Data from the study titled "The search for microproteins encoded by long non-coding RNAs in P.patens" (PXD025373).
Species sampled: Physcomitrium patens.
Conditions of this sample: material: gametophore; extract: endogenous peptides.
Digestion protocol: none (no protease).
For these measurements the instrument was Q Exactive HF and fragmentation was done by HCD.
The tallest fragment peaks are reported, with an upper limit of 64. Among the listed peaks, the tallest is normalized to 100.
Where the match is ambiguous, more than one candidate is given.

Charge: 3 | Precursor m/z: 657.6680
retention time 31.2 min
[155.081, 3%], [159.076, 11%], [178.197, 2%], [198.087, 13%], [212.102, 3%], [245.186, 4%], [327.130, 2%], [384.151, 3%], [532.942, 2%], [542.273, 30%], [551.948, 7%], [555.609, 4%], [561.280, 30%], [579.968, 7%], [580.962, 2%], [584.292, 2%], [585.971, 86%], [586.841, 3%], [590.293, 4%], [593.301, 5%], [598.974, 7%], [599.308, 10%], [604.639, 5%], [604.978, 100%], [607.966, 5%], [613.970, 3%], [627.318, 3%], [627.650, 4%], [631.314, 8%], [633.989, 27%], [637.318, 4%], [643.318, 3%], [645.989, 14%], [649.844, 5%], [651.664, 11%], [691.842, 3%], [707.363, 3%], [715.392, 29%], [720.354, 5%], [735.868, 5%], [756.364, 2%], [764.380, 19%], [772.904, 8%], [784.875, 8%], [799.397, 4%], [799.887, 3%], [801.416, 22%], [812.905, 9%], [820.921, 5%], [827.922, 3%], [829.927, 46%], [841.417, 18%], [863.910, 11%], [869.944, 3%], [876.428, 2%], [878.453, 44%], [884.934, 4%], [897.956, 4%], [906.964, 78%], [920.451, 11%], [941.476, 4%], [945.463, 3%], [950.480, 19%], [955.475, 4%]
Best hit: ASGPGGDGAERTARKADELL
P(correct): 0.99
Runners-up: none
PTMs: none | Calculated monoisotopic mass: 1969.9817 Da | Mass error: +0.2 ppm | Matched intensity: 68% | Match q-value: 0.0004 | Species: Physcomitrium patens | Residues whose order the peaks leave open: G8-E10, R11-E18
Ion assignments:
[155.081, 3%] GP internal, [159.076, 11%] b(2), [178.197, 2%] ?, [198.087, 13%] b(3)-H2O, [212.102, 3%] GPG internal, [245.186, 4%] y(2), [327.130, 2%] PGGD internal, [384.151, 3%] PGGDG internal, [532.942, 2%] ?, [542.273, 30%] ?, [551.948, 7%] ?, [555.609, 4%] ?, [561.280, 30%] ?, [579.968, 7%] ?, [580.962, 2%] ?, [584.292, 2%] ?, [585.971, 86%] y(17)+++, [586.841, 3%] y(10)++, [590.293, 4%] ?, [593.301, 5%] ?, [598.974, 7%] ?, [599.308, 10%] ?, [604.639, 5%] ?, [604.978, 100%] y(18)+++, [607.966, 5%] ?, [613.970, 3%] ?, [627.318, 3%] ?, [627.650, 4%] ?, [631.314, 8%] ?, [633.989, 27%] y(19)+++, [637.318, 4%] ?, [643.318, 3%] ?, [645.989, 14%] ?, [649.844, 5%] ?, [651.664, 11%] precursor-H2O+++, [691.842, 3%] ?, [707.363, 3%] ?, [715.392, 29%] y(13)++, [720.354, 5%] ?, [735.868, 5%] ?, [756.364, 2%] ?, [764.380, 19%] ?, [772.904, 8%] y(14)++, [784.875, 8%] ?, [799.397, 4%] ?, [799.887, 3%] ?, [801.416, 22%] y(15)++, [812.905, 9%] ?, [820.921, 5%] y(16)-H2O++, [827.922, 3%] ?, [829.927, 46%] y(16)++, [841.417, 18%] ?, [863.910, 11%] b(18)++, [869.944, 3%] y(17)-NH3++, [876.428, 2%] ?, [878.453, 44%] y(17)++, [884.934, 4%] ?, [897.956, 4%] y(18)-H2O++, [906.964, 78%] y(18)++, [920.451, 11%] b(19)++, [941.476, 4%] y(19)-H2O++, [945.463, 3%] ?, [950.480, 19%] y(19)++, [955.475, 4%] ?